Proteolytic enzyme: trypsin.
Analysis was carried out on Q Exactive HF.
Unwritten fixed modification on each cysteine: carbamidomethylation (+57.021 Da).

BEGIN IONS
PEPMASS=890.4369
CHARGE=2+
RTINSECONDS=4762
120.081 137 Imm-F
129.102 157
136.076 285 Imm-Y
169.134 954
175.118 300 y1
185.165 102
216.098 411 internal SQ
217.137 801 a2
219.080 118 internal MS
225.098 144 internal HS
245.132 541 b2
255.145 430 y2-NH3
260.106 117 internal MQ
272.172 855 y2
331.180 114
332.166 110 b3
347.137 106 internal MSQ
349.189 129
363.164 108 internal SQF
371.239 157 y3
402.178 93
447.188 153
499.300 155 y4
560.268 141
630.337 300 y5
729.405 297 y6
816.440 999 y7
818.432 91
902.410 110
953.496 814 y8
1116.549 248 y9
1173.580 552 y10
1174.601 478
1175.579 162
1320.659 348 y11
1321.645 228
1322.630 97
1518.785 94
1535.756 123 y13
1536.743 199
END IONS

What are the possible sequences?
LMSQFGYHSVMQVPR
ID confidence: confident, 99%

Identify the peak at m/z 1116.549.
The signal at m/z 1116.549 corresponds to y9, namely the last 9 residues (YHSVMQVPR), charge 1+.

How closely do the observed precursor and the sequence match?
Using the theoretical m/z of 890.4371, one obtains an error of -0.2 ppm.

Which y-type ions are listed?
y1, y2, y3, y4, y5, y6, y7, y8, y9, y10, y11 and y13.

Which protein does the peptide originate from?
Large ribosomal subunit protein uL5 (rplE, B4F1J6, Proteus mirabilis), residues 16 to 30.